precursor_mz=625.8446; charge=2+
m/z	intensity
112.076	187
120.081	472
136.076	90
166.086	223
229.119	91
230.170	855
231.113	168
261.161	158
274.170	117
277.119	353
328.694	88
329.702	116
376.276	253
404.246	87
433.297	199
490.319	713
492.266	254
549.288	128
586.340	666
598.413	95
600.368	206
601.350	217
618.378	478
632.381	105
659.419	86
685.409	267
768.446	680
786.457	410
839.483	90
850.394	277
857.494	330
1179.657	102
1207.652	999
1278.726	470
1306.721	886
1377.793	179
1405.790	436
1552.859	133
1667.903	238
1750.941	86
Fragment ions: F immonium (120.081); y1 (166.086); intact tag (230.170); y2-H2O (277.119); b4 (586.340); b5 (685.409); b6-H2O (768.446); b6 (786.457); b7-H2O (839.483); b7 (857.494)
Peptide call: [+229.1629]-LGADVTAVEF
Conf.: 0.99
PTMs: a TMT 6/10/11-plex tag on the N-terminus
Calculated monoisotopic mass: 1249.6757 Da
Bond coverage: 5 of 9
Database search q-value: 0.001
From protein: Dihydrolipoyl dehydrogenase, mitochondrial (DLD, P09622)
Residues: 235-244
Neutral mass: 1249.675 Da
Peptide ends: one end was not made by the enzyme
Stretches of unproven order: L1-D4, V8-E9

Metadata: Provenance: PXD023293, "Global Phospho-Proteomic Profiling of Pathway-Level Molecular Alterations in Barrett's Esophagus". Taxonomy: Homo sapiens. The sample: material: esophageal biopsy; multiplexed: Barrett's esophagus, paired adjacent normal and non-Barrett's control biopsies. For digestion, trypsin was used. Data were collected on Q Exactive HF-X. The peak lists were processed by MaxQuant, which moves fragments of known charge to their 1+ m/z.